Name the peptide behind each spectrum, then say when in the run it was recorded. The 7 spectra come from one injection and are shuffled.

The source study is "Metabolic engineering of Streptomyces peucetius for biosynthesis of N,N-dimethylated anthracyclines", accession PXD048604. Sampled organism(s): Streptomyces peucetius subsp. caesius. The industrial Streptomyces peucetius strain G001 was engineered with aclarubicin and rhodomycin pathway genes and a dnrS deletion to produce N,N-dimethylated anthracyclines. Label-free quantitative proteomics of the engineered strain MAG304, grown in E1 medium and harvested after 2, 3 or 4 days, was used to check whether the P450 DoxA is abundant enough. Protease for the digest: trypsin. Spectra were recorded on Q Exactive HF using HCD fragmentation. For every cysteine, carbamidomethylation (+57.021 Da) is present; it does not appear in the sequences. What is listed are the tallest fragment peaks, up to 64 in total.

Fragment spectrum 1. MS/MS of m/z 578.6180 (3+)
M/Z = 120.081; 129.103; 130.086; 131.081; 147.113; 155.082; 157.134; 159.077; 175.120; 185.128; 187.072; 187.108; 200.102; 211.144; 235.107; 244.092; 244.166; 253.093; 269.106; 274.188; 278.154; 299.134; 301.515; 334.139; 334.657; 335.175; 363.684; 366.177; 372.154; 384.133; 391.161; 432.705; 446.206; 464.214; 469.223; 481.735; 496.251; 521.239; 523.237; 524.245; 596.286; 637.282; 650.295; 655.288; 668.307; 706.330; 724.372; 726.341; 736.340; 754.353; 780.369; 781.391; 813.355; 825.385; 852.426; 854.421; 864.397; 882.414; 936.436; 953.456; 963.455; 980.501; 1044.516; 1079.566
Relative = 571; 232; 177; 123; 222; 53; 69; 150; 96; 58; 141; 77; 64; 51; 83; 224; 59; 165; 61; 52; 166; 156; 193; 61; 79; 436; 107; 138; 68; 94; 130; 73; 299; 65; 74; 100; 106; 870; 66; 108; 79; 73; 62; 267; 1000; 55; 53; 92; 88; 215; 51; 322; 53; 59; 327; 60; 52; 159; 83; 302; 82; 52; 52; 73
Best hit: GTLDHMVQALFGEGMK
P(correct): 0.99
Peak labels: 120.08 = imm. F, 129.10 = y1-18, 130.09 = y1-17, 131.08 = a2, 147.11 = y1, 157.13 = int(AL-28), 159.08 = b2, 185.13 = int(AL), 187.07 = int(GE), 200.10 = int(QA), 244.09 = int(GEG), 244.17 = a3, 253.09 = int(DH), 269.11 = int(HM), 278.15 = y2, 334.14 = int(FGE), 334.66 = y6^2, 335.18 = y3, 366.18 = int(LDH), 384.13 = int(DHM), 391.16 = int(FGEG), 432.71 = b8-18^2, 446.21 = y4-18, 464.21 = y4, 496.25 = a5, 521.24 = y5, 524.25 = b5, 637.28 = b6-18, 650.30 = y6-18, 655.29 = b6, 668.31 = y6, 736.34 = b7-18, 754.35 = b7, 781.39 = y7, 852.43 = y8, 854.42 = a8, 864.40 = b8-18, 882.41 = b8, 936.44 = b9-17, 953.46 = b9, 963.46 = y9-17, 1079.57 = y10
Recorded at 65.3 min

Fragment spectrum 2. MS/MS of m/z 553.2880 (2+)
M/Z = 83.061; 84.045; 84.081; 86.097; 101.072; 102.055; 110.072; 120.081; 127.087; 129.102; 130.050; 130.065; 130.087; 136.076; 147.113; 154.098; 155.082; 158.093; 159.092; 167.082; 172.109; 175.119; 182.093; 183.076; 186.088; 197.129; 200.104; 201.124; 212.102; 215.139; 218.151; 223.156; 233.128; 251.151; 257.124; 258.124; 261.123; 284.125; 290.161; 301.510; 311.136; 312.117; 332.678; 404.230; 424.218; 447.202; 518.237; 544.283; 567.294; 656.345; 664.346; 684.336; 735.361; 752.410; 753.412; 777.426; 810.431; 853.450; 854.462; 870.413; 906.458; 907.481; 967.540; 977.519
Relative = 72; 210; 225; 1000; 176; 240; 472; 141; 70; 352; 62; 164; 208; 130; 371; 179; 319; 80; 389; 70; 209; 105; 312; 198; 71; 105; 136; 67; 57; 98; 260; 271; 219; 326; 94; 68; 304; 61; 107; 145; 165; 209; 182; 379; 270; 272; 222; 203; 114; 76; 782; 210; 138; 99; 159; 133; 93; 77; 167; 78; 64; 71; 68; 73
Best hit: QAELPYWAK
P(correct): 0.99
Peak labels: 84.05 = imm. E-18, 84.08 = imm. K-17, 86.10 = imm. L/I, 101.07 = a1, 102.06 = imm. E, 129.10 = y1-18, 130.09 = y1-17, 136.08 = imm. Y, 147.11 = y1, 159.09 = imm. W, 172.11 = a2, 182.09 = b2-18, 183.08 = b2-17, 200.10 = b2, 201.12 = y2-17, 218.15 = y2, 233.13 = int(PY-28), 258.12 = int(WA), 261.12 = int(PY), 311.14 = b3-18, 312.12 = b3-17, 332.68 = y5^2, 404.23 = y3, 424.22 = b4-18, 447.20 = int(PYW), 518.24 = int(PYWA), 544.28 = parent-18^2, 567.29 = y4, 664.35 = y5, 684.34 = b6-18, 777.43 = y6, 870.41 = b7-18, 977.52 = y8
Recorded at 42.6 min

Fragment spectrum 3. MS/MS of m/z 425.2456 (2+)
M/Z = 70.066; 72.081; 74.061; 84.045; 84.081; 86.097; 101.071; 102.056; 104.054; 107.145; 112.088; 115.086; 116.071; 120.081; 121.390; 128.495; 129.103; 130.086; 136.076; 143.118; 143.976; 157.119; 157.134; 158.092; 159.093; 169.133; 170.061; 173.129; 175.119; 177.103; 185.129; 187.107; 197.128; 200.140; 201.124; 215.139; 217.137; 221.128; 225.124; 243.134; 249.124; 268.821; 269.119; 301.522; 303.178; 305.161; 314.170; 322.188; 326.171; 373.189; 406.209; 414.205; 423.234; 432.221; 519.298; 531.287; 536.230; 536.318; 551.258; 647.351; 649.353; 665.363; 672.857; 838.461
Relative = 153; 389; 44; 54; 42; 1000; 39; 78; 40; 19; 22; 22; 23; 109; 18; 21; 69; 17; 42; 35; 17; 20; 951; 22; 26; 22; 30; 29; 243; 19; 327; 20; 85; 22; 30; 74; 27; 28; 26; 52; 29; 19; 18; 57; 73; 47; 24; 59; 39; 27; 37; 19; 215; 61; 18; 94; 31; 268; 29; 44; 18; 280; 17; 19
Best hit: ALELTFR
P(correct): 0.99
Peak labels: 74.06 = imm. T, 84.05 = imm. E-18, 86.10 = imm. L/I, 102.06 = imm. E, 112.09 = imm. R-17, 120.08 = imm. F, 157.13 = a2, 158.09 = y1-17, 175.12 = y1, 185.13 = b2, 197.13 = int(LT-18), 215.14 = int(LT), 221.13 = int(TF-28), 225.12 = int(LE-18), 243.13 = int(LE), 249.12 = int(TF), 305.16 = y2-17, 314.17 = b3, 322.19 = y2, 406.21 = y3-17, 423.23 = y3, 519.30 = y4-17, 536.32 = y4, 647.35 = y5-18, 665.36 = y5
Recorded at 44.6 min

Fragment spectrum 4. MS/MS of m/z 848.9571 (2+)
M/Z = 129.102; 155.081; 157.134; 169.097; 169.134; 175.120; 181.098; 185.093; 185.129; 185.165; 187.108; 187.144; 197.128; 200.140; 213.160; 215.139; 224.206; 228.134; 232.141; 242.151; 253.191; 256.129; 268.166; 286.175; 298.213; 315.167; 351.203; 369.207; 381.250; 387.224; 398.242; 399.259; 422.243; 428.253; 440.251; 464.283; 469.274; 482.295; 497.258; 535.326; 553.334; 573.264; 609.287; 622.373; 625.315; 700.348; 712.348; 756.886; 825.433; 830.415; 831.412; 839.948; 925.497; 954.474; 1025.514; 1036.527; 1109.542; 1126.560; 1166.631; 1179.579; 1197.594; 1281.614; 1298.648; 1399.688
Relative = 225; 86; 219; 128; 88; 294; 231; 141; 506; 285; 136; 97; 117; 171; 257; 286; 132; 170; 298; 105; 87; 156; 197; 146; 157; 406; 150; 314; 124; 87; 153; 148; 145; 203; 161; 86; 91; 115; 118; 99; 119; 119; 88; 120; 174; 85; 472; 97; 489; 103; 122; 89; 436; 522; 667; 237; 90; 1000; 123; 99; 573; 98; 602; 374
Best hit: LALTTATAELSQQHGR
P(correct): 0.99
Peak labels: 157.13 = a2, 175.12 = y1, 185.13 = b2, 187.14 = int(LT-28), 197.13 = int(LT-18), 215.14 = int(LT), 232.14 = y2, 268.17 = int(ALT-18), 286.18 = int(ALT), 298.21 = b3, 381.25 = b4-18, 387.22 = int(ALTT), 399.26 = b4, 482.30 = b5-18, 497.26 = y4, 553.33 = b6-18, 625.32 = y5, 700.35 = y13^2, 712.35 = y6, 756.89 = y14^2, 825.43 = y7, 839.95 = parent-18^2, 954.47 = y8, 1025.51 = y9, 1109.54 = y10-17, 1126.56 = y10, 1179.58 = y11-18, 1197.59 = y11, 1281.61 = y12-17, 1298.65 = y12, 1399.69 = y13
Recorded at 38.5 min

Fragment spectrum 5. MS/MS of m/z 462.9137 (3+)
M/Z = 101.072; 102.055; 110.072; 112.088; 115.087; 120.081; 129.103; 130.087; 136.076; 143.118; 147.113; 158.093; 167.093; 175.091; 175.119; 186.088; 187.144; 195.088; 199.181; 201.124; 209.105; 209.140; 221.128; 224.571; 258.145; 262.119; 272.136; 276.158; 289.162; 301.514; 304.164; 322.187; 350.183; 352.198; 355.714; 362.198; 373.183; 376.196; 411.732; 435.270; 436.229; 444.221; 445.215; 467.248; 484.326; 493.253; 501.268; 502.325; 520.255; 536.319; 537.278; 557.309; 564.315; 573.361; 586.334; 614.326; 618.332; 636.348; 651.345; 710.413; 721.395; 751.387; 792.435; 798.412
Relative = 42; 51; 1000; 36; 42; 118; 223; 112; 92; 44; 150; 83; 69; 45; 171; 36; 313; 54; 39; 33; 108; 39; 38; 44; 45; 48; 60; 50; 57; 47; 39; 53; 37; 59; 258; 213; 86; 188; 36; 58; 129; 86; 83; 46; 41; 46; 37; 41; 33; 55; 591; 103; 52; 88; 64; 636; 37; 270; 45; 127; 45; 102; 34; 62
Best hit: RTDALGHVTFGGR
P(correct): 0.99
Peak labels: 110.07 = imm. H, 112.09 = imm. R-17, 120.08 = imm. F, 158.09 = y1-17, 167.09 = int(GH-28), 175.12 = y1, 195.09 = int(GH), 201.12 = int(VT), 262.12 = int(FGG), 272.14 = y3-17, 289.16 = y3, 373.18 = b3, 376.20 = b7^2, 436.23 = y4, 444.22 = b4, 467.25 = b9-18^2, 520.26 = y5-17, 537.28 = y5, 557.31 = b5, 586.33 = a6, 614.33 = b6, 618.33 = y6-18, 636.35 = y6, 751.39 = b7
Recorded at 29.9 min

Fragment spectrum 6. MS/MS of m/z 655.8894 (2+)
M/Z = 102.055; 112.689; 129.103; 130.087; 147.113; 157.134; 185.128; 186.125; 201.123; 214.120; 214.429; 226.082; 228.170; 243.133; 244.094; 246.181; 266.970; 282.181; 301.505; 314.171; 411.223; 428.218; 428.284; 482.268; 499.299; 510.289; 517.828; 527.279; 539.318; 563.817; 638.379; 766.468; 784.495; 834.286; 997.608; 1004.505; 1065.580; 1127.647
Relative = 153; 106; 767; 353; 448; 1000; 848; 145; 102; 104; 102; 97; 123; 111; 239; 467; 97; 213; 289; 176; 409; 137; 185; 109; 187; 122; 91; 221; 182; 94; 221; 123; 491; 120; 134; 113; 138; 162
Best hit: ALENVKPALEVK
P(correct): 0.99
Peak labels: 102.06 = imm. E, 129.10 = y1-18, 130.09 = y1-17, 147.11 = y1, 157.13 = a2, 185.13 = b2, 186.13 = int(NV-28), 214.12 = int(NV), 226.08 = int(EN-18), 228.17 = y2-18, 243.13 = int(LE), 244.09 = int(EN), 246.18 = y2, 282.18 = int(PAL), 314.17 = b3, 411.22 = int(PALE), 428.22 = b4, 499.30 = y9^2, 510.29 = int(PALEV), 527.28 = b5, 563.82 = y10^2, 638.38 = y6-18, 766.47 = y7-18, 784.50 = y7, 997.61 = y9, 1065.58 = b10
Recorded at 33.8 min

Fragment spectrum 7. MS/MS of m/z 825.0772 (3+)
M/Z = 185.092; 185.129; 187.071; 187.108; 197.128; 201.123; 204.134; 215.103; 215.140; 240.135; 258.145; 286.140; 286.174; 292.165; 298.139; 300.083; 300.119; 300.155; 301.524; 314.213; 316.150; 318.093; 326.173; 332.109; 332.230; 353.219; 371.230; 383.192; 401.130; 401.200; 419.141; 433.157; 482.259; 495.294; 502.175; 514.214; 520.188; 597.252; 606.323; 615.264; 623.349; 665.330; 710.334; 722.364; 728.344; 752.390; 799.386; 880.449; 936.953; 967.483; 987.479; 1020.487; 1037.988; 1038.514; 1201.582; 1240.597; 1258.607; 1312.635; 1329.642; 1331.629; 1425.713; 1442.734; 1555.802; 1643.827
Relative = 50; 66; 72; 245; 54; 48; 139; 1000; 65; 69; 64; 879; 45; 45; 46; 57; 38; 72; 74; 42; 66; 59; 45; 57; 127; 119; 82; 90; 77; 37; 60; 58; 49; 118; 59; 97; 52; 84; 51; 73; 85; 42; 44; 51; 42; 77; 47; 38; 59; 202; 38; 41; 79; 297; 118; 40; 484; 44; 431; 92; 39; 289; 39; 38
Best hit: VDALTTDDSILAGYASQEQYKGK
P(correct): 0.99
Peak labels: 185.13 = int(AL), 187.07 = int(DA), 187.11 = a2, 197.13 = int(LT-18), 201.12 = int(SI), 204.13 = y2, 215.10 = b2, 215.14 = int(LT), 258.15 = a3, 286.14 = b3, 286.17 = int(ALT), 292.17 = int(YK), 298.14 = int(DSI-18), 300.08 = int(DDS-18), 300.16 = int(DAL), 316.15 = int(DSI), 318.09 = int(DDS), 332.11 = int(TDD), 332.23 = y3, 419.14 = int(TDDS), 433.16 = int(TTDD), 482.26 = b5-18, 495.29 = y4, 606.32 = y5-17, 623.35 = y5, 665.33 = y12^2, 752.39 = y6, 880.45 = y7, 936.95 = y17^2, 967.48 = y8, 987.48 = y18^2, 1037.99 = y19^2, 1038.51 = y9, 1201.58 = y10, 1240.60 = y11-18, 1258.61 = y11, 1312.64 = y12-17, 1329.64 = y12, 1425.71 = y13-17, 1442.73 = y13, 1555.80 = y14
Recorded at 48.2 min